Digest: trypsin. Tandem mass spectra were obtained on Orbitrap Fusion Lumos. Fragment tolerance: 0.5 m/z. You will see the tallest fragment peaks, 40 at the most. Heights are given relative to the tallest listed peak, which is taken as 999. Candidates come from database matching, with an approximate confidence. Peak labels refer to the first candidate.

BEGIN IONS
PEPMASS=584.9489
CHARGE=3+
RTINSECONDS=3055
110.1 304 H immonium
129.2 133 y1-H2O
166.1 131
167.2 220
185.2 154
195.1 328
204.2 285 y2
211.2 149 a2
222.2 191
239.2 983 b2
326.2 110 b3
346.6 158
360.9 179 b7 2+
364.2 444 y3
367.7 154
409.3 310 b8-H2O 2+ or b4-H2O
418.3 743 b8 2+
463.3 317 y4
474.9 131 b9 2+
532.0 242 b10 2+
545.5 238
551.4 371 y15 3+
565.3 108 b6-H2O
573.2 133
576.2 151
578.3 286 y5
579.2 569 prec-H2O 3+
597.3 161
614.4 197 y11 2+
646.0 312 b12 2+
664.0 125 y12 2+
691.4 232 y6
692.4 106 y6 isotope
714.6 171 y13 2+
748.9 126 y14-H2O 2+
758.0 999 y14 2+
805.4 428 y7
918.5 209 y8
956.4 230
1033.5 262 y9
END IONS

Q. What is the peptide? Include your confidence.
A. THSTVGHDLNLDVC(+57.02)GK
Est. probability: 99%

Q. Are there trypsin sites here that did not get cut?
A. Missed sites: 0.

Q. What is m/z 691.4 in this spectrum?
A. m/z 691.4 is labelled y6, which refers to the last 6 residues (LDVCGK), charge 1+.